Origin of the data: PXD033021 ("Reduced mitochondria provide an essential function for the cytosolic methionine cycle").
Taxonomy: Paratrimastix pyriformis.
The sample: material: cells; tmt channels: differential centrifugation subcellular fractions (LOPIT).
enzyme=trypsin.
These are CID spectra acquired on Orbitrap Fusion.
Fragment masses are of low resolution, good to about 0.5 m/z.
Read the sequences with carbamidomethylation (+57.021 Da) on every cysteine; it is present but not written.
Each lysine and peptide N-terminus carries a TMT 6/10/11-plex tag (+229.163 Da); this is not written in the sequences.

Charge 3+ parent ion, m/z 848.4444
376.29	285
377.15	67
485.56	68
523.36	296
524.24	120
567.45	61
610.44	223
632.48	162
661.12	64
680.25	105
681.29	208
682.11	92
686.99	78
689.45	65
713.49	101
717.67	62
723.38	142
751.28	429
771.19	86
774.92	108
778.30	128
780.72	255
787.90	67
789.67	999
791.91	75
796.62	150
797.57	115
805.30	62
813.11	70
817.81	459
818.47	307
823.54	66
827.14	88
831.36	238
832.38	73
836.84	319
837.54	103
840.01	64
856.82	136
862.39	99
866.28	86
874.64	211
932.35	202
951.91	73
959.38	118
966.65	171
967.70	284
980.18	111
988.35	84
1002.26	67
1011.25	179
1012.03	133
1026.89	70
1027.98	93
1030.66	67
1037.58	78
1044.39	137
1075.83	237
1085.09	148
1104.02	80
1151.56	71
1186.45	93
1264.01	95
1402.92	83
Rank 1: ADELM(ox)TMLLDQAGLDASFK
Posterior probability: 0.70
Could also be: ADELMTM(ox)LLDQAGLDASFK (confidence 0.20)
Localization is not certain.
Species: Paratrimastix pyriformis
Explained peaks (top candidate): 376.29 [y1] | 523.36 [y2] | 610.44 [y3] | 796.62 [y5] | 966.65 [y7] | 805.30 [b5] | 789.67 [b12++] | 817.81 [b13++] | 874.64 [b14++] | 932.35 [b15++] | 967.70 [b16++] | 1011.25 [b17++] | 1002.26 [b17-H2O++] | 1075.83 [b18-H2O++] | 377.15 [y1 isotope] | 524.24 [y2 isotope]